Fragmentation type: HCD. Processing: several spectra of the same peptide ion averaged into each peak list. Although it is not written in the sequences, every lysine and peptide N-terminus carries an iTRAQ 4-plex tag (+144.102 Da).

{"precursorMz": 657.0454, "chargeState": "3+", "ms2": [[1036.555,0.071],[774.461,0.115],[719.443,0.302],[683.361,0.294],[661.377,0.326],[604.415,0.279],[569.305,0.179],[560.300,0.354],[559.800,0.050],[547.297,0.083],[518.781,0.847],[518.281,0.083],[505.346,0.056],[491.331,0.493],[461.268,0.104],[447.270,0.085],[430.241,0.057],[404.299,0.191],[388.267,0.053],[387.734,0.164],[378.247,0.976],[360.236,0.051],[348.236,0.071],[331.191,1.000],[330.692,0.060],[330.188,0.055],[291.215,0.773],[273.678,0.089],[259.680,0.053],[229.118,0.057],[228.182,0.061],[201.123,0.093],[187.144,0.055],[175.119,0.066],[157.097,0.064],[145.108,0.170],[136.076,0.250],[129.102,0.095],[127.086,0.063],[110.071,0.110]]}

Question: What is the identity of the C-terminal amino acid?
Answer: Lysine (K)

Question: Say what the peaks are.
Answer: y1 (291.215) | y2 (378.247) | y3 (491.331) | y4 (604.415) | y5 (719.443) | y12+++ (518.281) | b2++ (273.678) | b3 (661.377) | b3++ (331.191) | b4 (774.461) | b4++ (387.734) | b5++ (461.268) | b6 (1036.555) | b6++ (518.781) | b7++ (569.305) | b9++ (683.361) | y2-H2O (360.236) | b7-H2O++ (560.300) | int. IS (201.123) | int. DI (229.118) | cleaved tag (145.108)

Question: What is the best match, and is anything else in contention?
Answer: KEDIFDTLDLISK
Confidence in the match: 99%